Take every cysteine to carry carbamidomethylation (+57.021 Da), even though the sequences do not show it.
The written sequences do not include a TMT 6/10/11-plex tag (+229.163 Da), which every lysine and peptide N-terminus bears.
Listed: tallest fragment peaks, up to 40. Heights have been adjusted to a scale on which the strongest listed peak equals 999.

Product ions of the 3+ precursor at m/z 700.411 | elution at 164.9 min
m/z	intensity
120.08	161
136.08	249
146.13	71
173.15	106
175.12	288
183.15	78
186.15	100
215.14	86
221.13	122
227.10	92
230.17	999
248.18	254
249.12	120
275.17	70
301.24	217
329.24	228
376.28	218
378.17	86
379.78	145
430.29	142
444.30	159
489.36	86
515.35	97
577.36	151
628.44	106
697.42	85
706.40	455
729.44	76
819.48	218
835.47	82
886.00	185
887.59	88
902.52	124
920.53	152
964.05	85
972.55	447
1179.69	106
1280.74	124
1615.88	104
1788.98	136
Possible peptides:
1) VTFELTYEELLKR (confident)
Molecular formula: C92[13C]8H161N19[15N]2O27
Monoisotopic mass: 2098.2080 Da
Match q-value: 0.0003
Measured neutral mass: 2098.211 Da
Identified fragments:
m/z 120.08: immonium F
m/z 136.08: immonium Y
m/z 175.12: y1
m/z 215.14: internal-LT
m/z 221.13: internal-TF-CO
m/z 230.17: whole tag
m/z 249.12: internal-TF
m/z 301.24: a1
m/z 329.24: b1
m/z 378.17: internal-TFE
m/z 379.78: y4++
m/z 430.29: b2
m/z 444.30: y5++
m/z 515.35: y2-NH3
m/z 577.36: b3
m/z 628.44: y3-NH3
m/z 697.42: y9++
m/z 706.40: b4
m/z 819.48: b5
m/z 835.47: y11++
m/z 886.00: y12++
m/z 887.59: y5
m/z 902.52: b6-H2O
m/z 920.53: b6
m/z 1179.69: y7
m/z 1280.74: y8

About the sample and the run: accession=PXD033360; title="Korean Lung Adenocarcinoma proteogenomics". Organism(s): Homo sapiens. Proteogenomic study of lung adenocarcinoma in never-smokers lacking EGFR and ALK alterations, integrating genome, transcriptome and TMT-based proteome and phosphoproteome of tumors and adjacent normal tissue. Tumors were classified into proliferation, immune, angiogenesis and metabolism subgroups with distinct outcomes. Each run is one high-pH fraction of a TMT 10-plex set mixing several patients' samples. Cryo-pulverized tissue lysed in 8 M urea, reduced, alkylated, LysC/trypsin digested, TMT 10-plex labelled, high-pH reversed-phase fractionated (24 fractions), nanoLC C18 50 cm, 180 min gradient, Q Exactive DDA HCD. Sample conditions: material: lung tissue; clinical group: never-smoker lung adenocarcinoma without EGFR or ALK alteration; extract: tryptic peptides, high-pH reversed-phase fraction, global proteome; fraction: 8. Proteins were digested with trypsin. Setup: Q Exactive, HCD.